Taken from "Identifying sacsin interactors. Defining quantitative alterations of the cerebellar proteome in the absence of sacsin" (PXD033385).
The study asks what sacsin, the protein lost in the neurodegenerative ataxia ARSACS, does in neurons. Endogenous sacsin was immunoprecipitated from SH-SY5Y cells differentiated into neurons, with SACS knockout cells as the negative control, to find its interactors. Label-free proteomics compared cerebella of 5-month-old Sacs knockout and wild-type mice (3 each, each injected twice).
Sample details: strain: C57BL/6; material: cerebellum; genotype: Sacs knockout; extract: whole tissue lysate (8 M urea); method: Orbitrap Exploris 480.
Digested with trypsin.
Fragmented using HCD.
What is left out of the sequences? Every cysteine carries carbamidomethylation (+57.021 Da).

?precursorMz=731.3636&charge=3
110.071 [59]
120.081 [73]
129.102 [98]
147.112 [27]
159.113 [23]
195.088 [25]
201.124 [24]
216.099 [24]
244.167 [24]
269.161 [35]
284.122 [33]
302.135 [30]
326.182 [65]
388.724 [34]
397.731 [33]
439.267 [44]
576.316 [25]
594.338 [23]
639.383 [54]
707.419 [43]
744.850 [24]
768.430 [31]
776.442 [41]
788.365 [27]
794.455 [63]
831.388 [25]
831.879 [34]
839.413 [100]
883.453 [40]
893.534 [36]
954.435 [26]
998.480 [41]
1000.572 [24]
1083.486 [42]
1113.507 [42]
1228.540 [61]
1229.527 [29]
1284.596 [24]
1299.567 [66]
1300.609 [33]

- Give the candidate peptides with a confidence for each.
  KHISQISVADDDDESLLGHL 0.99

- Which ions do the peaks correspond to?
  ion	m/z
Imm-H	110.07
internal GH	195.09
internal IS	201.12
internal SQ	216.10
y2	269.16
y3	326.18
b7-H2O^2	388.72
b7^2	397.73
y4	439.27
b5	594.34
y6	639.38
b6	707.42
y7	768.43
b7-H2O	776.44
b7	794.46
y8	883.45
y9	998.48
y10	1113.51
y11	1228.54
y12	1299.57

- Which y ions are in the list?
  y2, y3, y4, y6, y7, y8, y9, y10, y11 and y12.

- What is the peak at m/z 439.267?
  What appears at m/z 439.267 is y4, namely the last 4 residues (LGHL), charge 1+.